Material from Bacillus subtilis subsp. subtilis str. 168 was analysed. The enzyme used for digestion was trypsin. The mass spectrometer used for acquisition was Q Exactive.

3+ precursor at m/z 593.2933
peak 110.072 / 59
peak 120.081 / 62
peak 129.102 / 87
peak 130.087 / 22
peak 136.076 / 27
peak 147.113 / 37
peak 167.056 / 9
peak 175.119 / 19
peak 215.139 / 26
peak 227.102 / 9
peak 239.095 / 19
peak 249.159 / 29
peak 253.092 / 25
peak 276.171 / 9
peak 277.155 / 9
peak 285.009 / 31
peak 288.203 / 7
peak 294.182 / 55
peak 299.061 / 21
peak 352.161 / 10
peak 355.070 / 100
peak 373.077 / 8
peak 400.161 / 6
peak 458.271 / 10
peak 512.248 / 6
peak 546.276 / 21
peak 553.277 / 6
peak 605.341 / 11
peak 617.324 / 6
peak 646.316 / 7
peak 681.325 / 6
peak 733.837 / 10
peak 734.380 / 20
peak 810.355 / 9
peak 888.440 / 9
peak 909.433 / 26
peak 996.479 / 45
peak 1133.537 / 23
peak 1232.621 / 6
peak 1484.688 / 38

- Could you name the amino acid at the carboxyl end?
  Lysine (K).

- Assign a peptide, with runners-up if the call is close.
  {"RTISFEFDHVHDFK": "very strong, 99%"}

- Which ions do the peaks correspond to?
  y1-H2O (129.102), imm. F (120.081), imm. H (110.072), y2 (294.182), b8 (996.479), b12 (1484.688), y1 (147.113), TI internal (215.139), DH internal (253.092), b9 (1133.537), y1-NH3 (130.087), b6 (734.380), b5 (605.341), b4 (458.271), DHV internal (352.161), b12-H2O++ (733.837), y2-NH3 (277.155), y2-H2O (276.171), FDH internal (400.161), b10 (1232.621)

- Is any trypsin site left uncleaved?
  Uncut after R1; total 1.

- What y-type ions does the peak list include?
  y1 and y2.

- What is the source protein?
  2-oxoglutarate dehydrogenase E1 component (odhA, P23129), residues 152 to 165.

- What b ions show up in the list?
  b4, b5, b6, b8, b9, b10 and b12.